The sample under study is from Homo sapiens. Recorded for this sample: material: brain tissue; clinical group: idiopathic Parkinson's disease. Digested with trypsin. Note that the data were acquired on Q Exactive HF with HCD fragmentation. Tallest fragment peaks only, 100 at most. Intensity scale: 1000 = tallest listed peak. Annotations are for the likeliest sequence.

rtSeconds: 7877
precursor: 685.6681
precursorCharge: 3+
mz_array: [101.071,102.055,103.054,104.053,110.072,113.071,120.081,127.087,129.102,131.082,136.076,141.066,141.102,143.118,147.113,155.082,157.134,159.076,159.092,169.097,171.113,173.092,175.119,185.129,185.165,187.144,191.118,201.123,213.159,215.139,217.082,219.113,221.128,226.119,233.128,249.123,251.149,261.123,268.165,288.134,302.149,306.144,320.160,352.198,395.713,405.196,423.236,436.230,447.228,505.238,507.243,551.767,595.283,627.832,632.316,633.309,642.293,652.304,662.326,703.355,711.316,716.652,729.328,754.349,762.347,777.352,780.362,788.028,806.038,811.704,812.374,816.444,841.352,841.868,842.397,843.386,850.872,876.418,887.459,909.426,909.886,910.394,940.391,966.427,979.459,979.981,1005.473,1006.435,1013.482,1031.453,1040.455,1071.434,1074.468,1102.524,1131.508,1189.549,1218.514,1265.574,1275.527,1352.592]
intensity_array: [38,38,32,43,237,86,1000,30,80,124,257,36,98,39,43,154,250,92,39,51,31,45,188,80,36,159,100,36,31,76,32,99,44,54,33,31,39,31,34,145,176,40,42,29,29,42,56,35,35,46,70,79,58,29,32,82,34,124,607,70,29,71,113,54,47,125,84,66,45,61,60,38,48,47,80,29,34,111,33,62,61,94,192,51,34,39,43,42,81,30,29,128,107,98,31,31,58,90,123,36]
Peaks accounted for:
m/z 120.081: Imm-F
m/z 110.072: Imm-H
m/z 175.119: y1
m/z 141.102: a2
m/z 1265.574: y11
m/z 633.309: y5
m/z 842.397: y15-H2O(2+)
m/z 909.426: y7
m/z 226.119: b3
m/z 169.097: b2
m/z 762.347: y6
m/z 104.053: Imm-M
m/z 159.092: Imm-W
m/z 102.055: Imm-E
m/z 101.071: Imm-Q
m/z 1352.592: y12
m/z 447.228: y4
m/z 979.459: y19(2+)
m/z 887.459: b10
m/z 395.713: b9(2+)
m/z 1040.455: y8
m/z 352.198: b8(2+)
Putative peptide: PAGGAVLHSPGAMFEWGSQR, good, 95%
Mods: none
Elemental formula: C91H135N27O26S
Monoisotopic mass: 2053.9792 Da
Share of listed intensity explained: 28%
Protein match: Protein rogdi homolog (ROGDI, Q9GZN7)
Observed mass: 2053.982 Da
Order not shown by the fragments: G4-H8, G11-A12, G17-Q19